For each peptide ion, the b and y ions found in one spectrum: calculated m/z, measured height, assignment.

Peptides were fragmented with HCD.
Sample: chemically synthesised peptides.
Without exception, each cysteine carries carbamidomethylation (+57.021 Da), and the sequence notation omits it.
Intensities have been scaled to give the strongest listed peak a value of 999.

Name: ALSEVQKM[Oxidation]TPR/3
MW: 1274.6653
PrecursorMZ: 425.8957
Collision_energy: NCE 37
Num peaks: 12
175.119 999 y1+
185.128 405 b2+
272.172 595 y2+
324.679 183 y5++
373.219 397 y3+
438.242 329 y7++
520.255 489 y4+
546.279 157 y9++
648.350 618 y5+
756.425 177 b7+
776.408 419 y6+
875.477 140 y7+

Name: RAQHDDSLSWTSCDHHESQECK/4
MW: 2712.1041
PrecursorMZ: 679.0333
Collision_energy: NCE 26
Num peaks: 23
147.113 78 y1+
304.649 77 b5++
307.143 138 y2+
362.162 300 b6++
405.678 387 b7++
462.213 240 b12+++
462.220 240 b8++
493.263 89 b4+
505.736 328 b9++
527.722 143 y8++
708.767 205 y11++
759.291 533 y12++
810.349 74 b7+
830.344 152 b14++
852.331 451 y13++
895.846 999 y14++
923.433 65 b8+
952.389 118 y15++
995.905 128 y16++
1010.465 74 b9+
1053.418 62 y17++
1054.437 65 y8+
1110.932 101 y18++

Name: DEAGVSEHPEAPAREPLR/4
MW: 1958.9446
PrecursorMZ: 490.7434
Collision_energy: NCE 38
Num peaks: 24
175.119 173 y1+
245.077 253 b2+
316.114 19 b3+
373.135 11 b4+
379.212 27 y10+++
385.256 111 y3+
419.748 39 y7++
424.898 94 y11+++
455.267 252 y8++
496.923 54 y13+++
514.298 29 y4+
519.788 66 y9++
529.946 20 y14+++
548.953 35 y15+++
568.315 999 y10++
572.632 29 y16+++
636.844 228 y11++
701.365 57 y12++
744.881 240 y13++
794.416 6 y14++
822.926 19 y15++
838.489 20 y7+
909.526 20 y8+
1135.622 25 y10+

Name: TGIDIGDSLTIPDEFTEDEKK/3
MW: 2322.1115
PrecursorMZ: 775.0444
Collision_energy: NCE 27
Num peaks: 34
147.113 39 y1+
159.076 107 b2+
272.160 154 b3+
275.208 43 y2+
387.187 454 b4+
404.250 22 y3+
500.271 133 b5+
513.243 28 y8++
519.277 26 y4+
557.293 27 b6+
619.283 605 y10++
648.320 34 y5+
672.320 23 b7+
675.825 65 y11++
726.349 50 y12++
749.368 63 y6+
759.352 48 b8+
782.891 37 y13++
826.407 59 y14++
872.436 46 b9+
883.920 62 y15++
896.436 59 y7+
912.431 474 y16++
968.973 173 y17++
973.484 90 b10+
1025.479 74 y8+
1026.486 391 y18++
1083.028 31 y19++
1086.568 28 b11+
1111.539 29 y20++
1140.505 66 y9+
1237.558 999 y10+
1350.642 92 y11+
1451.690 63 y12+

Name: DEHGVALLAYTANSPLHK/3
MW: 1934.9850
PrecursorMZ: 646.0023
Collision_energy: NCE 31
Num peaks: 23
147.113 230 y1+
284.172 214 y2+
361.677 41 b7++
382.136 139 b3+
418.219 150 b8++
434.238 83 y8++
439.157 51 b4+
453.738 131 b9++
494.309 288 y4+
515.769 84 y9++
538.226 249 b5+
581.341 215 y5+
585.793 75 b11++
609.263 407 b6+
695.383 450 y6+
722.347 999 b7+
766.421 507 y7+
835.431 562 b8+
867.468 579 y8+
906.468 853 b9+
1030.532 371 y9+
1069.531 70 b10+
1101.569 195 y10+

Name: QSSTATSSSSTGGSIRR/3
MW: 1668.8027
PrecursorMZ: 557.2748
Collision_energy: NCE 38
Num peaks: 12
175.119 778 y1+
216.098 167 b2+
373.717 120 y7++
460.749 140 y9++
504.265 220 y10++
547.781 685 y11++
598.305 999 y12++
633.823 852 y13++
684.347 387 y14++
727.863 547 y15++
748.353 99 b16++
771.379 218 y16++

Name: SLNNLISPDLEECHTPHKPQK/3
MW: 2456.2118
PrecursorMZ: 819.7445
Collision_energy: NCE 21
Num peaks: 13
147.113 39 y1+
201.123 80 b2+
315.166 36 b3+
429.209 87 b4+
542.293 347 b5+
655.377 101 b6+
811.878 165 b14++
858.412 243 y14++
901.928 824 y15++
958.470 999 y16++
1015.012 181 y17++
1072.034 134 y18++
1129.055 138 y19++

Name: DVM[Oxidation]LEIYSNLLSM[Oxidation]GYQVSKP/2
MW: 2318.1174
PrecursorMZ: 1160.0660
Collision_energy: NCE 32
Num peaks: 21
116.071 35 y1+
215.103 102 b2+
244.166 197 y2+
331.198 196 y3+
362.138 999 b3+
430.266 137 y4+
475.222 371 b4+
558.325 87 y5+
604.265 595 b5+
717.349 212 b6+
721.388 24 y6+
778.409 84 y7+
880.412 76 b7+
925.445 46 y8+
967.444 28 b8+
1012.477 184 y9+
1125.561 62 y10+
1194.571 78 b10+
1352.688 20 y12+
1439.720 42 y13+
1602.783 28 y14+

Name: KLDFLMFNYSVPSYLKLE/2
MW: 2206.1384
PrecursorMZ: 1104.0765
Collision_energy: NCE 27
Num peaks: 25
242.186 174 b2+
357.213 136 b3+
389.239 447 y3+
502.324 139 y4+
504.282 50 b4+
617.366 253 b5+
665.387 55 y5+
748.406 209 b6+
752.419 44 y6+
849.472 999 y7+
853.418 35 b14++
895.475 185 b7+
909.960 68 b15++
948.540 74 y8+
974.008 73 b16++
1009.518 102 b8+
1030.550 754 b17++
1035.572 105 y9+
1172.581 93 b9+
1198.635 64 y10+
1259.613 99 b10+
1312.678 94 y11+
1358.681 405 b11+
1459.747 58 y12+
1590.787 51 y13+